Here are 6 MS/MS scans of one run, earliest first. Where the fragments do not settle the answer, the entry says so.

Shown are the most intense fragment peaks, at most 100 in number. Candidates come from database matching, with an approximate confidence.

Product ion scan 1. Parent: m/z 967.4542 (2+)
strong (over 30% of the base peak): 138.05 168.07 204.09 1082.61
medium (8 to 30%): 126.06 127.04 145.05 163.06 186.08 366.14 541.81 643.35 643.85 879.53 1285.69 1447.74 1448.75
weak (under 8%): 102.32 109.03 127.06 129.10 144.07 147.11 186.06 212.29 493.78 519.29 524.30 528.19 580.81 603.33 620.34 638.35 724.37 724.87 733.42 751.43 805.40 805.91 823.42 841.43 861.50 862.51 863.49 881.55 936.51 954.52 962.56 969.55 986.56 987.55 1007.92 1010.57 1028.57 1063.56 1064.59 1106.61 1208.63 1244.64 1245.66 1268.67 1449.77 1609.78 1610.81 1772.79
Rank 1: KLN(HexNAc2Hex4)YTLK, probability 90%
Theoretical neutral mass: 1932.8926 Da | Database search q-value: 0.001
Annotation: 129.10: y1-H2O+ | 138.05: oxonium HexNAc fragment | 144.07: oxonium HexNAc fragment | 147.11: y1+ | 168.07: oxonium HexNAc-2H2O | 186.08: oxonium HexNAc-H2O | 204.09: oxonium HexNAc | 366.14: oxonium HexHexNAc | 519.29: b4+ | 524.30: y4+ | 528.19: oxonium Hex2HexNAc | 541.81: Y1++ | 620.34: b5+ | 638.35: y5+ | 643.35: Y2++ | 643.85: Y2++ isotope | 724.37: Y3++ | 724.87: Y3++ isotope | 733.42: b6+ | 751.43: y6+ | 805.40: Y4++ | 805.91: Y4++ isotope | 879.53: Y0+ | 1082.61: Y1+ | 1285.69: Y2+ | 1447.74: Y3+ | 1448.75: Y3+ isotope | 1609.78: Y4+

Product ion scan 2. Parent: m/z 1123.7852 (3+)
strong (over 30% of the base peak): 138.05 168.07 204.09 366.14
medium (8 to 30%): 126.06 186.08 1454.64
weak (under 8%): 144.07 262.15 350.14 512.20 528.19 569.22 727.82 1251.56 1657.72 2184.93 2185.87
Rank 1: no reliable match

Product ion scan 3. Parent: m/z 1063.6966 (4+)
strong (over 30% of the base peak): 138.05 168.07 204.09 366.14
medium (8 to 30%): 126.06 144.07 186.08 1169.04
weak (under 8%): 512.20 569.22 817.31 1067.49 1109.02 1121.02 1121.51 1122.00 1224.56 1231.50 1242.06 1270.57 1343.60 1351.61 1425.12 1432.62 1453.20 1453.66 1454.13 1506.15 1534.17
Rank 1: not identified

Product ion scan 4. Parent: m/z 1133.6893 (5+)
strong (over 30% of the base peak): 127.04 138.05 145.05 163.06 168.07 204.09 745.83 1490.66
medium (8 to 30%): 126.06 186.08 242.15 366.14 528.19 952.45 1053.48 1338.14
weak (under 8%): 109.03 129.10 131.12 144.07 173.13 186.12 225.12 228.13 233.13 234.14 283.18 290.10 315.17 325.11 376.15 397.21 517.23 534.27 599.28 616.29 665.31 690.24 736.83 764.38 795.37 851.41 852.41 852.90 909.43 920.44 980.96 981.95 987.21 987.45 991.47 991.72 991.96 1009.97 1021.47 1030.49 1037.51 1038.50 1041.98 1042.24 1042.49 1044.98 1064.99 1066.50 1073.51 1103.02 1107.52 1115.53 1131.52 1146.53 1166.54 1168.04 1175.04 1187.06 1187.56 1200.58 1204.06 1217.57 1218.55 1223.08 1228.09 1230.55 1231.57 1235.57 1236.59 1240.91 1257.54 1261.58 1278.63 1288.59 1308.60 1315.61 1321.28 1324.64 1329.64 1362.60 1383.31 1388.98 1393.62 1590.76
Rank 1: IQPGKEHNFNIYN(HexNAc2Hex8)DSVSDSLNVPYDYTSVMHYSK, probability 90%
Theoretical neutral mass: 5663.4078 Da | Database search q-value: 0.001
Annotation: 129.10: y1-H2O+ | 138.05: oxonium HexNAc fragment | 144.07: oxonium HexNAc fragment | 168.07: oxonium HexNAc-2H2O | 186.08: oxonium HexNAc-H2O | 186.12: int(GK) | 204.09: oxonium HexNAc | 225.12: b2-NH3+ | 228.13: int(NI) | 234.14: y2+ | 242.15: b2+ | 283.18: int(PGK) | 290.10: int(SDS) | 315.17: int(GKE) | 366.14: oxonium HexHexNAc | 376.15: int(PYD) | 397.21: y3+ | 528.19: oxonium Hex2HexNAc | 534.27: y4+ | 665.31: y5+ | 736.83: y12-H2O++ | 745.83: y12++ | 764.38: y6+ | 795.37: y13++ | 851.41: y7+ | 920.44: b16-NH3++ | 952.45: y8+ | 1009.97: y17++ | 1021.47: b18-NH3++ | 1041.98: Y1++++ | 1042.24: Y1++++ isotope | 1042.49: Y1++++ 2nd isotope | 1044.98: y18-NH3++ | 1053.48: y18++ | 1064.99: b19-NH3++ | 1073.51: b19++ | 1103.02: y19++ | 1115.53: y9+ | 1146.53: y20++ | 1187.06: b21++ | 1187.56: b21++ isotope | 1204.06: y21++ | 1228.09: b22-NH3++ | 1230.55: y10+ | 1236.59: b22++ | 1240.91: y32+++ | 1321.28: Y0+++ | 1388.98: Y1+++ | 1393.62: y11+ | 1490.66: y12+

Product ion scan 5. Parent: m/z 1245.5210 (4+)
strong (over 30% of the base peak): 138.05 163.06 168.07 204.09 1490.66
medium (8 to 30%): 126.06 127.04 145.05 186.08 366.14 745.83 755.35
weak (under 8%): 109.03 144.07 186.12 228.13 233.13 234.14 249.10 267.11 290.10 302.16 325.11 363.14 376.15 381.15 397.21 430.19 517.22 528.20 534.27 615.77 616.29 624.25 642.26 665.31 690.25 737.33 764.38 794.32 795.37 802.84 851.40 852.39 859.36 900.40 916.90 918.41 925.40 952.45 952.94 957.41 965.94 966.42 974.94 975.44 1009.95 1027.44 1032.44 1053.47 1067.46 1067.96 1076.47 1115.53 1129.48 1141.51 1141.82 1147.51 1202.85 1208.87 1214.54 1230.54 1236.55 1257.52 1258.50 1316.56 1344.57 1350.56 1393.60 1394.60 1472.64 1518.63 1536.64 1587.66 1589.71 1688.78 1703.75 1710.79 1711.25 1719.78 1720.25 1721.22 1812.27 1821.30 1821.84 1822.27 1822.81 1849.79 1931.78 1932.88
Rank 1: EHNFNIYN(HexNAc2Hex7)DSVSDSLNVPYDYTSVMHYSK, probability 90%
Theoretical neutral mass: 4978.0432 Da | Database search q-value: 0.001
Annotation: 138.05: oxonium HexNAc fragment | 144.07: oxonium HexNAc fragment | 168.07: oxonium HexNAc-2H2O | 186.08: oxonium HexNAc-H2O | 204.09: oxonium HexNAc | 228.13: int(NI) | 234.14: y2+ | 249.10: b2-H2O+ | 267.11: b2+ | 290.10: int(SDS) | 363.14: b3-H2O+ | 366.14: oxonium HexHexNAc | 376.15: int(PYD) | 381.15: b3+ | 397.21: y3+ | 430.19: int(DSLN) | 528.20: oxonium Hex2HexNAc | 534.27: y4+ | 615.77: y10++ | 624.25: b5-H2O+ | 642.26: b5+ | 665.31: y5+ | 737.33: b6-H2O+ | 745.83: y12++ | 755.35: b6+ | 764.38: y6+ | 795.37: y13++ | 802.84: b14-H2O++ | 851.40: y7+ | 852.39: y14++ | 859.36: b15-H2O++ | 900.40: b7-H2O+ | 916.90: b16-NH3++ | 918.41: b7+ | 925.40: b16++ | 952.45: y8+ | 965.94: b17-H2O++ | 966.42: b17-NH3++ | 974.94: b17++ | 975.44: b17++ isotope | 1009.95: y17++ | 1032.44: b8+ | 1053.47: y18++ | 1115.53: y9+ | 1129.48: b9-H2O+ | 1214.54: Y1+++ | 1230.54: y10+ | 1316.56: b11-NH3+ | 1393.60: y11+ | 1394.60: y11+ isotope | 1472.64: y12-H2O+ | 1490.66: y12+ | 1518.63: b13-NH3+ | 1589.71: y13+ | 1703.75: y14+ | 1719.78: Y0++ | 1821.30: Y1++ | 1849.79: b16+

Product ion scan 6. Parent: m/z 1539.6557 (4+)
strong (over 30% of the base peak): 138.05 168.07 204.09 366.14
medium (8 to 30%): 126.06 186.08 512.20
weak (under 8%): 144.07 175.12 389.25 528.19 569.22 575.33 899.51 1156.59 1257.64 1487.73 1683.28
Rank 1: no peptide assigned

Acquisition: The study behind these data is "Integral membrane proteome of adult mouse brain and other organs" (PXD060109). Organism: Mus musculus. For digestion, trypsin was used.